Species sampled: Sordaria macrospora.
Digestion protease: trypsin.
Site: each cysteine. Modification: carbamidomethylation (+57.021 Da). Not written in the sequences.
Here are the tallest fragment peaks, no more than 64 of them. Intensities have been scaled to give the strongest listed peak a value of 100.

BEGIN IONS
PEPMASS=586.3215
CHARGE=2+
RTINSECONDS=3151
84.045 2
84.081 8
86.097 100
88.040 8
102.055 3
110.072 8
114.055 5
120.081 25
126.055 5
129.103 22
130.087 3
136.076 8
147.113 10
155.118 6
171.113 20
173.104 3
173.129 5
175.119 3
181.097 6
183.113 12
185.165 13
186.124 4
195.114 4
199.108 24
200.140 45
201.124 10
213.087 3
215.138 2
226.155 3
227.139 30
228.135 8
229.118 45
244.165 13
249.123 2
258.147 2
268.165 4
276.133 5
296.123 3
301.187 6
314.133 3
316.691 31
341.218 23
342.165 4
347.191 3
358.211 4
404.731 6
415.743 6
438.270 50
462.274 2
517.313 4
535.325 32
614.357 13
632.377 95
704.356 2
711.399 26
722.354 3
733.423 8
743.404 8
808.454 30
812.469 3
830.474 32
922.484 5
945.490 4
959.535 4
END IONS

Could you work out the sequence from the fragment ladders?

For precursor m/z 586.3215 and charge 2+: neutral mass 1170.628 Da.

Take water plus a proton (19.018) as the start and read the y series from the C-terminus:
y1 147.113: +128.095 = K
y2 244.165: +97.052 = P
y3 341.218: +97.053 = P
y4 438.270: +97.052 = P
y5 535.325: +97.055 = P
y6 632.377: +97.052 = P
y7 733.423: +101.046 = T
y8 830.474: +97.051 = P
Difference between MH+ and the last y ion: 341.16 = a gap, left open

For the b series, read from the N-terminus and start from a proton (1.007):
b1 114.055: +113.048 = A with the terminal +42.01
b2 227.139: +113.084 = L/I
b3 342.165: +115.026 = D

The match is the peptide (+42.01)-ALDPTPPPPPK. Its calculated mass is 1170.628 Da. The ladders do not distinguish L from I.

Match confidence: 99%
Ions assigned:
m/z 84.081: Imm-K-NH3
m/z 86.097: Imm-L/I
m/z 88.040: Imm-D
m/z 114.055: b1
m/z 129.103: y1-H2O
m/z 130.087: y1-NH3
m/z 147.113: y1
m/z 171.113: int PT-CO
m/z 181.097: int PT-H2O
m/z 195.114: int PP
m/z 199.108: int PT
m/z 201.124: int LD-CO
m/z 213.087: int DP
m/z 226.155: y2-H2O
m/z 227.139: b2
m/z 229.118: int LD
m/z 244.165: y2
m/z 268.165: y5(2+)
m/z 296.123: int DPT-H2O
m/z 314.133: int DPT
m/z 316.691: y6(2+)
m/z 341.218: y3
m/z 342.165: b3
m/z 358.211: y7-H2O(2+)
m/z 415.743: y8(2+)
m/z 438.270: y4
m/z 535.325: y5
m/z 632.377: y6
m/z 733.423: y7
m/z 812.469: y8-H2O
m/z 830.474: y8